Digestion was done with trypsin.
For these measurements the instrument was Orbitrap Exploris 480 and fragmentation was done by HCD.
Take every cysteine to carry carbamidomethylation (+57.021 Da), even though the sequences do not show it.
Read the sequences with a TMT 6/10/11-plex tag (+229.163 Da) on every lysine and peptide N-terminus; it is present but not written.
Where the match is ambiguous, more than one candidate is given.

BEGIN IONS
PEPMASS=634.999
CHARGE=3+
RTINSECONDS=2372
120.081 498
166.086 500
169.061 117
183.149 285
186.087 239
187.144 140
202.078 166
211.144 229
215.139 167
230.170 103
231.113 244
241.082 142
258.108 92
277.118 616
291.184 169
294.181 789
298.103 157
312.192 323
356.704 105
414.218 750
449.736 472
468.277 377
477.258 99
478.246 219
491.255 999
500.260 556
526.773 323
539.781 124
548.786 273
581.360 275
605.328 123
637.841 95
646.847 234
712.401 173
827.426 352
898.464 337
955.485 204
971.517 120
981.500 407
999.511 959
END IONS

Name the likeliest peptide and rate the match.
1) THLMDATPLTLGQEF	confident

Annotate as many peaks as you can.
491.26 b7-H2O++, 999.51 b7, 294.18 internal-TPL-H2O, 414.22 b5++, 277.12 y2-H2O, 500.26 b7++, 166.09 y1, 120.08 immonium F, 449.74 b6++, 981.50 b7-H2O, 468.28 b2, 827.43 b5, 898.46 b6, 312.19 internal-TPL, 183.15 internal-PL-CO, 581.36 b3, 548.79 b8++, 186.09 internal-GQ, 646.85 b10-H2O++, 211.14 internal-PL, 712.40 b4, 291.18 b3++, 215.14 internal-LT, 187.14 internal-LT-CO, 539.78 b8-H2O++, 605.33 b9++, 971.52 a7, 356.70 b4++, 230.17 tag ion, 258.11 internal-QE